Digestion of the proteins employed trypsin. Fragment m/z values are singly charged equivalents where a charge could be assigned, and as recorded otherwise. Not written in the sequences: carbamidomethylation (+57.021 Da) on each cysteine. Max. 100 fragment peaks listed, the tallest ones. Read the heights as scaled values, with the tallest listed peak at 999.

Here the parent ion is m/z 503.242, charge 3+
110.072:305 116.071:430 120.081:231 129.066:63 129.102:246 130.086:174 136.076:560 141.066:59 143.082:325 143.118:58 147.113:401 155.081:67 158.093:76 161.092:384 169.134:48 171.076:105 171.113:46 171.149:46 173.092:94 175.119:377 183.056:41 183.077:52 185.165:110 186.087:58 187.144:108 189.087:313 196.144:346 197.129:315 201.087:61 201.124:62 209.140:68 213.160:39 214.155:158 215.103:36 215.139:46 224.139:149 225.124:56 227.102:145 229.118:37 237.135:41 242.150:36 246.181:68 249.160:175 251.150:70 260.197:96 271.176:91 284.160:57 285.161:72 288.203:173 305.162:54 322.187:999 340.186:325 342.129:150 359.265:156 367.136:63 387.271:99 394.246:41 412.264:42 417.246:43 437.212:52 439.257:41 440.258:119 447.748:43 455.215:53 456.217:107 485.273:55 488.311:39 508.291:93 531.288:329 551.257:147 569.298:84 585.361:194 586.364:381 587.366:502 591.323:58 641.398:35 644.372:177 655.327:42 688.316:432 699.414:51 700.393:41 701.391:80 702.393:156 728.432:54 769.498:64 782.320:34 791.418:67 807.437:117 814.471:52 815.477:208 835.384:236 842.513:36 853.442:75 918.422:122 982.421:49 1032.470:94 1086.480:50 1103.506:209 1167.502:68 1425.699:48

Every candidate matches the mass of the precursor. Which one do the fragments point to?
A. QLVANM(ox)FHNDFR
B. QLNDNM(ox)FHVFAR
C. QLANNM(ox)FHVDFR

A (QLVANM(ox)FHNDFR). Looking at matched b and y ions, we get 9 for A, 2 for B and 6 for C.

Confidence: 0.99
Fragment matches: imm H 110.072; imm F 120.081; y1-NH3 158.093; y1 175.119; a2 214.155; b2-H2O 224.139; b2-NH3 225.124; b2 242.150; y2-NH3 305.162; y2 322.187; internal-HND 367.136; b4-H2O 394.246; y3 437.212; b5-H2O 508.291; y4 551.257; b6-H2O 655.327; y5 688.316; y6 835.384; y7-CH4SO 918.422; y7 982.421; y8-CH4SO 1032.470; y9-CH4SO 1103.506; y9 1167.502